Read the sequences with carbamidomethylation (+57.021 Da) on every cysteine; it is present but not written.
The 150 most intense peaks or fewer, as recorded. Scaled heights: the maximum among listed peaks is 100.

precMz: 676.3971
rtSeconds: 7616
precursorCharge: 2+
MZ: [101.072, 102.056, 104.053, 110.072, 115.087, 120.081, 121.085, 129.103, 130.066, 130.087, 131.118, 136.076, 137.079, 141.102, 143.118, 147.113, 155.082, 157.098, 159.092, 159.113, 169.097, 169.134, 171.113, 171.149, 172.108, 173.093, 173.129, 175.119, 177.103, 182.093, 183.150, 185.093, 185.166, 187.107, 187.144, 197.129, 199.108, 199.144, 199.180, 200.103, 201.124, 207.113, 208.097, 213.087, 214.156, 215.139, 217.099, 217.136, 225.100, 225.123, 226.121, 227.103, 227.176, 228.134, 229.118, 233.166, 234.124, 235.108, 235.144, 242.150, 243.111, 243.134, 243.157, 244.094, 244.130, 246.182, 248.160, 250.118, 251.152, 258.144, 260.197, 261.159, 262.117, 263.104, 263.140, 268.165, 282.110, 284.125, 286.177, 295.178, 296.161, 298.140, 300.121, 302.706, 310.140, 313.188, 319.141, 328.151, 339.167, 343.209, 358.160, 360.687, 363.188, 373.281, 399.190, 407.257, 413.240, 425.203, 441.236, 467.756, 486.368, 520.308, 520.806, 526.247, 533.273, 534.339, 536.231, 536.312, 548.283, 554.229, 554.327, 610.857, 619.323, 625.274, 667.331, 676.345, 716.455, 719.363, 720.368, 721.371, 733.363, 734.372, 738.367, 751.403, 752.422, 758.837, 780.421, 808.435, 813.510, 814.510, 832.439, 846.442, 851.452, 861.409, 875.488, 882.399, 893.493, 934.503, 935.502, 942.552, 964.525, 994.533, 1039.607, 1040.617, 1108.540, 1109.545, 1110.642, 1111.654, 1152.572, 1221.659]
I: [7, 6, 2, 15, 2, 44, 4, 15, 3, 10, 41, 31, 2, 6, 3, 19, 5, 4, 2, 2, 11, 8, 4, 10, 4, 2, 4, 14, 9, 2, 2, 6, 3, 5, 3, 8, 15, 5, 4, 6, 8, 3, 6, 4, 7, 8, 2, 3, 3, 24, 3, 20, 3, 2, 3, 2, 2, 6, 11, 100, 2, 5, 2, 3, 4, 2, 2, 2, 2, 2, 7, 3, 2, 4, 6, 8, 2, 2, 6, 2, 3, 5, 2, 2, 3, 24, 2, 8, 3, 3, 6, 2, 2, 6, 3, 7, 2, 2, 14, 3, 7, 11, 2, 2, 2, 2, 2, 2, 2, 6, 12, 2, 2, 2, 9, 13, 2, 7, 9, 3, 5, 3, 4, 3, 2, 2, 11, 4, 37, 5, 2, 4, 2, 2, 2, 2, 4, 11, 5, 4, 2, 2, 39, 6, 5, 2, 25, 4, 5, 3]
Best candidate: LQAPEPTEILLK
Conf.: high
Lower-ranked matches: nothing close
Precursor mass error: +2.8 ppm; Bond coverage: 9 of 11; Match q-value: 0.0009; Protein match: Uracil-DNA glycosylase (ung-1, Q9U221); Protein's organism: Caenorhabditis elegans; Observed mass: 1350.780 Da; Order not fixed by the main ion series: L1-Q2, T7-E8
Annotated peaks: b2 242.15; y9 1039.61; y7 813.51; y10 1110.64; b2-NH3 225.12; b3 313.19; y1 147.11; y1-H2O 129.10; int. PTEI 441.24; y9++ 520.31; y1-NH3 130.09; int. PEPTEI 667.33; int. EPT 328.15; y2 260.20; a2 214.16; immonium Q 101.07; y4 486.37; y7++ 407.26; y9 isotope 1040.62; y3 373.28; immonium E 102.06; int. APE 298.14; y7 isotope 814.51; y10 isotope 1111.65; y8 942.55; int. EPT-H2O 310.14; b3-NH3 296.16; y6 716.46; b3-H2O 295.18; int. PEPT 425.20; y9++ isotope 520.81

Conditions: The study covers Caenorhabditis elegans and Homo sapiens. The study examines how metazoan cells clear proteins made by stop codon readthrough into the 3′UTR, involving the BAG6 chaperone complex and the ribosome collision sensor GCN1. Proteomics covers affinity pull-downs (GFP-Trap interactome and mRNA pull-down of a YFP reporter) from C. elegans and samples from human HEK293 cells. The peptides result from digestion with trypsin. Instrument used: Q Exactive HF. Fragmentation used: HCD.